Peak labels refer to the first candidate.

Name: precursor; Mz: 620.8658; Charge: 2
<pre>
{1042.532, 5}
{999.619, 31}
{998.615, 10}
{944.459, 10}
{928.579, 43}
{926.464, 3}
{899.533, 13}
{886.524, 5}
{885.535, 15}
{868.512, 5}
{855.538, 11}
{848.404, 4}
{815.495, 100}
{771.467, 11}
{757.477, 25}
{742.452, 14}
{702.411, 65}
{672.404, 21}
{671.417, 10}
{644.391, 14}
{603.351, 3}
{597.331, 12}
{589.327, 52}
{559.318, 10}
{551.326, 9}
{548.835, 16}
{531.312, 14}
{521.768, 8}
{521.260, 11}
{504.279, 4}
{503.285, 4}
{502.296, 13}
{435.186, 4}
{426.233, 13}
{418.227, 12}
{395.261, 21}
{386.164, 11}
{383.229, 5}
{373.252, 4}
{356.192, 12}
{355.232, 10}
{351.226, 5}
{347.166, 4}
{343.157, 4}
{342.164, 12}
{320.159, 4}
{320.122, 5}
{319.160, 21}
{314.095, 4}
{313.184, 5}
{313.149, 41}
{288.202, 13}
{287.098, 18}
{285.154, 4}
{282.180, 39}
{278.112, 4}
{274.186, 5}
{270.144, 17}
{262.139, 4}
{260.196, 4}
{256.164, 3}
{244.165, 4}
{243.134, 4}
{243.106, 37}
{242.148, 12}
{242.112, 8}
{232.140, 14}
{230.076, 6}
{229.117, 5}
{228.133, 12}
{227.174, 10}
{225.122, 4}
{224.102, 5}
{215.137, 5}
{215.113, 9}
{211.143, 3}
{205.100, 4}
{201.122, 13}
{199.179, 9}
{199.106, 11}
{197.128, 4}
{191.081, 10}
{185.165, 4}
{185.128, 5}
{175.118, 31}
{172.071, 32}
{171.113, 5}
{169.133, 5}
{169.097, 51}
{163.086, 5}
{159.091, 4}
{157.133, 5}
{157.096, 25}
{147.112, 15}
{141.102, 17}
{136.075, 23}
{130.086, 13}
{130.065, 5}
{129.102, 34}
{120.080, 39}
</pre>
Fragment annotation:
175.118: y1 +R
274.186: y2 +V
373.252: y3 +V
502.296: y4 +E
589.327: y5 +S
702.411: y6 +I
815.495: y7 +L
928.579: y8 +I
999.619: y9 +A
548.835: y10²⁺ +P
242.112: b2 +[Carbamyl]-TP
313.149: b3 +A
426.233: b4 +I
224.102: b2-H2O
285.154: a3
282.180: int PAI
395.261: int PAIL
Rank 1: [Carbamyl]-TPAILISEVVR
Certainty: almost certain
Molecular formula: C55H97N15O17; Calculated monoisotopic mass: 1239.7187 Da; Mass error: -1.3 ppm; Bond coverage: 10 of 10; Organism: Homo sapiens; Observed mass: 1239.717 Da

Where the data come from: The origin of the sample is Homo sapiens. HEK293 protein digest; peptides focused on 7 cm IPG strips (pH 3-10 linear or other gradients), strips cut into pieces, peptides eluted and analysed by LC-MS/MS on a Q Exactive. Sample conditions: run type: fraction series; strain: HEK293; material: cells; dose: 1 mg peptide; fraction: 01. Proteins were digested with trypsin. Fragmentation mode: HCD.